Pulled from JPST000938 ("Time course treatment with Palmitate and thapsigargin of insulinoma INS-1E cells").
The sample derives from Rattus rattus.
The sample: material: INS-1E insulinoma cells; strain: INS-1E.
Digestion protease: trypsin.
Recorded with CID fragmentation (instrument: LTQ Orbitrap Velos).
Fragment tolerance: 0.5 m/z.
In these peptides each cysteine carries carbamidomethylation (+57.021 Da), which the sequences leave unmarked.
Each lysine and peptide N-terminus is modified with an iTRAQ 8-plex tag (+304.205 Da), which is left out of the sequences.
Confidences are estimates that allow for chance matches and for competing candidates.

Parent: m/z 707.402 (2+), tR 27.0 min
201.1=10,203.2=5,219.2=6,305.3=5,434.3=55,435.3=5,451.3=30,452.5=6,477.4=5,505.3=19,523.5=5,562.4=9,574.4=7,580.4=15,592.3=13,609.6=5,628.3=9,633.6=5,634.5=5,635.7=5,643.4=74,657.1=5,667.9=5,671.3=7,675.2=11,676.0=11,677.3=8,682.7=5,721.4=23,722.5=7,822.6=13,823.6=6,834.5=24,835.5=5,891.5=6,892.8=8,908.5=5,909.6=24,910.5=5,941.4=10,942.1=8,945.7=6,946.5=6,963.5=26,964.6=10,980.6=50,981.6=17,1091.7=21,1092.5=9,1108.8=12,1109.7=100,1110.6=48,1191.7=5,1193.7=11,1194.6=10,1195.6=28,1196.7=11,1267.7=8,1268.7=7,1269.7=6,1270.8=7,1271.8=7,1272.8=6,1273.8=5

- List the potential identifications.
  EASELEK
Reliability: confident, 99%

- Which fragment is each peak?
  b1 = 434.3, b1 isotope = 435.3, y1 = 451.3, y1 isotope = 452.5, a2 = 477.4, b2 = 505.3, y2-H2O = 562.4, b3-H2O = 574.4, y2 = 580.4, b3 = 592.3, b4 = 721.4, b4 isotope = 722.5, y4 = 822.6, y4 isotope = 823.6, b5 = 834.5, b5 isotope = 835.5, y5-H2O = 891.5, y5 = 909.6, y5 isotope = 910.5, b6-H2O = 945.7, b6 = 963.5, b6 isotope = 964.6, y6 = 980.6, y6 isotope = 981.6

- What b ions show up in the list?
  b1, b2, b3, b4, b5 and b6.

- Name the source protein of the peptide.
  Zinc finger protein 512 (Zfp512, A0A8I6A0X6, Rattus norvegicus), residues 281 to 287.